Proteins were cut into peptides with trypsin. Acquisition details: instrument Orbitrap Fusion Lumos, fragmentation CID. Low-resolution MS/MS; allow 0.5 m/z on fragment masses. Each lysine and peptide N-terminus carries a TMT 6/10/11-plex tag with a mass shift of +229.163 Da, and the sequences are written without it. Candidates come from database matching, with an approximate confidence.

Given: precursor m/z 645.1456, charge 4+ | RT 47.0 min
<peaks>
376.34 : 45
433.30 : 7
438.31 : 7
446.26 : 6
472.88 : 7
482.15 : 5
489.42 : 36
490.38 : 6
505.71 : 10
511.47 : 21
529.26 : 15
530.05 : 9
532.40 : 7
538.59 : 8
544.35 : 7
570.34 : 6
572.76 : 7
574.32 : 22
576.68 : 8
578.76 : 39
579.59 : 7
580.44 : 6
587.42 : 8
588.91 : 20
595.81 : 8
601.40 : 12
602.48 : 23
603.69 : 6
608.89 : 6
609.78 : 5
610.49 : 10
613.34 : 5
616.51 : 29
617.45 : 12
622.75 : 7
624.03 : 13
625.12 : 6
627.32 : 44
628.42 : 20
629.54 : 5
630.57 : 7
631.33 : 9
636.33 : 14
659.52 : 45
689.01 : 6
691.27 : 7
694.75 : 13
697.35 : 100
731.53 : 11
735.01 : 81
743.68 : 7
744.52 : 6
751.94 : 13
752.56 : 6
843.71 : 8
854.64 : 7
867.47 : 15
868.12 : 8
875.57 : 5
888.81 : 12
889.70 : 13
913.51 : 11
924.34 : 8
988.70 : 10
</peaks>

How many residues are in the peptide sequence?
17 residues long.

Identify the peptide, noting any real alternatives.
VQSFLASLDGEKLELLK (prob. 0.99)

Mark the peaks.
y(1)+ 376.34, y(2)+ 489.42, y(3)+ 602.48, b(12)++ 867.47, y(8)++ 694.75, y(9)++ 751.94, y(4)+ 731.53, b(14)++ 988.70, b(13)++ 924.34, b(9)++ 595.81, b(3)+ 544.35, y(2)+ iso1 490.38, b(11)++ 689.01, b(6)+ 875.57

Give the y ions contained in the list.
y1, y2, y3, y4, y8 and y9.

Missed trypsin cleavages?
Number missed: 1, directly after K12.

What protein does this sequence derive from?
Protein NOXP20 (FAM114A1, Q8IWE2), residues 316 to 332.

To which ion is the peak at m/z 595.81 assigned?
The peak at m/z 595.81 is the ion b(9)++, which here means the first 9 residues (VQSFLASLD), charge 2+.